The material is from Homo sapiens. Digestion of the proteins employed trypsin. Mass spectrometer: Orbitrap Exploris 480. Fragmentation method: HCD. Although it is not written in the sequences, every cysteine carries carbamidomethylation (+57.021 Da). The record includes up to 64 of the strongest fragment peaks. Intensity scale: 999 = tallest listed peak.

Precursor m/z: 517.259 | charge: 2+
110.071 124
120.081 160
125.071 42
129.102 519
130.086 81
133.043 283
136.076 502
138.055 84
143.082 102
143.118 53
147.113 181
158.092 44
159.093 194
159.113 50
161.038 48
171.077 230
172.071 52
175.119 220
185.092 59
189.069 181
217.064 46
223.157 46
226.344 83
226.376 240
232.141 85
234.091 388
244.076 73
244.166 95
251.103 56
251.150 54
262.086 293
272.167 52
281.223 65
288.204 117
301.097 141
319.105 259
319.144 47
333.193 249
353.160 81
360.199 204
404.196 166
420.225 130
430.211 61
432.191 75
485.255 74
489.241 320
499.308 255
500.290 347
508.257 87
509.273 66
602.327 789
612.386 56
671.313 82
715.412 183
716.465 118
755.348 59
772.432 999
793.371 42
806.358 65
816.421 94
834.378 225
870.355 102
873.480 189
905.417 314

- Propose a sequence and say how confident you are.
  1. CTGILEQGR [0.99]

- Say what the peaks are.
  772.432,y7
602.327,y5
234.091,a2
489.241,y4
262.086,b2
133.043,a1
319.105,b3
175.119,y1
360.199,y3
873.480,y8
715.412,y6
404.196,a4
301.097,b3-H2O
508.257,prec-H2O^2+
232.141,y2
432.191,b4
244.076,b2-H2O
158.092,y1-NH3

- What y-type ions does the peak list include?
  y1, y2, y3, y4, y5, y6, y7 and y8.

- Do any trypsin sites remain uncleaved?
  No, none.